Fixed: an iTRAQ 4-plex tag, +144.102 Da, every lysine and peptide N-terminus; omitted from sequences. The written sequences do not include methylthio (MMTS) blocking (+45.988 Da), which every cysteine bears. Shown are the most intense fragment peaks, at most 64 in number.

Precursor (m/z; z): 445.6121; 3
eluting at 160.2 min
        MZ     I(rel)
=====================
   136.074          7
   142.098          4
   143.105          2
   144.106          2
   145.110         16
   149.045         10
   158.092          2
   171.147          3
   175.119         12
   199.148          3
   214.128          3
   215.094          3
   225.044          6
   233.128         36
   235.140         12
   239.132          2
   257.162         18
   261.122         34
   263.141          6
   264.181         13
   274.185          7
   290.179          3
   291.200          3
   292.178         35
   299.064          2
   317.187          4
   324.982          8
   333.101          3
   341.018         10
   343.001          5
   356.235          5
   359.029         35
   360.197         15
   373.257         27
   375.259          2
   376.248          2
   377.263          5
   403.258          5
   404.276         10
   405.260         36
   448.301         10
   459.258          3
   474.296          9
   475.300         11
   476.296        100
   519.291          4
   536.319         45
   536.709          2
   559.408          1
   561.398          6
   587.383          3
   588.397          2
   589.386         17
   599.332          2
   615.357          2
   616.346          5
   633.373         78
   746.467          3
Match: FLALLPYVVR 99%
Modifications: only the fixed ones
Formula: C64[13C]3H107N14[15N]O13
Monoisotopic mass: 1333.8244 Da
Mass error: -7.4 ppm
Matched intensity: 73%
Bonds covered: 9 of 9
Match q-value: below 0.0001
Source protein: Small ribosomal subunit protein bS18 (rpsR, A0A2W1K2J1)
Species: Acidithiobacillus ferrooxidans
Observed mass: 1333.814 Da
Order taken from the database: none
Annotated peaks: 136.07 = Y immonium | 145.11 = intact tag | 158.09 = y(1)-NH3 | 175.12 = y(1) | 233.13 = int(PY-CO) | 257.16 = y(2)-NH3 | 261.12 = int(PY) | 263.14 = int(YV) | 264.18 = a(1) | 274.19 = y(2) | 292.18 = b(1) | 317.19 = y(5)^2 | 356.24 = y(3)-NH3 | 373.26 = y(3) | 377.26 = a(2) | 405.26 = b(2) | 448.30 = a(3) | 459.26 = int(PYVV) | 476.30 = b(3) | 519.29 = y(4)-NH3 | 536.32 = y(4) | 589.39 = b(4) | 616.35 = y(5)-NH3 | 633.37 = y(5) | 746.47 = y(6)

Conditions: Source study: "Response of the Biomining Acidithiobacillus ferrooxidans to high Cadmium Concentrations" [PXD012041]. Sample species: Acidithiobacillus ferrooxidans ATCC 53993. Recorded for this sample: strain: ATCC 53993; material: cells; itraq mix: control (114), adapted to 100 mM CdSO4 (115), 60 min shock in 75 mM CdSO4 (116). Protease for the digest: trypsin. The mass spectrometer was TripleTOF 5600.